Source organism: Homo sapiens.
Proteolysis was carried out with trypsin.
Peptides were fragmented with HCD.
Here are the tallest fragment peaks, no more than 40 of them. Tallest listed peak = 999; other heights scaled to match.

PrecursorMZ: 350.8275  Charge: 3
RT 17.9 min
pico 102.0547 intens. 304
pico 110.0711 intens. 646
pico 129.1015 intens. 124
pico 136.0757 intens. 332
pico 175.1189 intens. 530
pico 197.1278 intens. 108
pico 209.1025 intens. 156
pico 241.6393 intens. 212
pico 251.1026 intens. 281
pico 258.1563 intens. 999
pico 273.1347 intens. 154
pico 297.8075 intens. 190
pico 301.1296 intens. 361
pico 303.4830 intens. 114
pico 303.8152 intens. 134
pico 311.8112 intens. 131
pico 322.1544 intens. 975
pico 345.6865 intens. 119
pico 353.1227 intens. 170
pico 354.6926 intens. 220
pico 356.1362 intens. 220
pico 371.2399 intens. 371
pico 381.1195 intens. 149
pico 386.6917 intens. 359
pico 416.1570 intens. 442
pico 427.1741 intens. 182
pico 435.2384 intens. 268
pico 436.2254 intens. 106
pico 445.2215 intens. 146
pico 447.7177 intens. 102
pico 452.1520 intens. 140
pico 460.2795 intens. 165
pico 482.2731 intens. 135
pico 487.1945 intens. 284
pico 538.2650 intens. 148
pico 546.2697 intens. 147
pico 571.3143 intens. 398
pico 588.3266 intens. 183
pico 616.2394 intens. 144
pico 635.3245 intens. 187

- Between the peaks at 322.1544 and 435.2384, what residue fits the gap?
  Gap 113.0840: leucine or isoleucine (L/I), residue mass 113.0841.

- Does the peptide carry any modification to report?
  Yes, the peptide has oxidation on M7.

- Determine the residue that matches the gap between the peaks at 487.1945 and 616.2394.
  The peaks are 129.0449 apart, matching glutamate (E) with residue mass 129.0426.

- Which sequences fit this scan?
  DYHAELM[+15.9949]R
Reliability: 0.99

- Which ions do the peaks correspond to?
  258.1563 (y2-64); 322.1544 (y2); 110.0711 (immonium H); 175.1189 (y1); 416.1570 (b3); 371.2399 (y3-64); 301.1296 (internal-YH); 386.6917 (y6^2+); 136.0757 (immonium Y); 102.0547 (immonium E); 487.1945 (b4); 251.1026 (a2); 435.2384 (y3); 354.6926 (y6-64^2+); 635.3245 (y5); 209.1025 (internal-HA); 273.1347 (internal-YH-28); 546.2697 (y4-18); 616.2394 (b5)

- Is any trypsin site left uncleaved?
  No site was missed.

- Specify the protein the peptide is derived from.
  Dystonin (DST, Q03001), residues 739 to 746.

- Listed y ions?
  y1, y2, y3, y5 and y6.

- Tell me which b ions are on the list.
  b3, b4 and b5.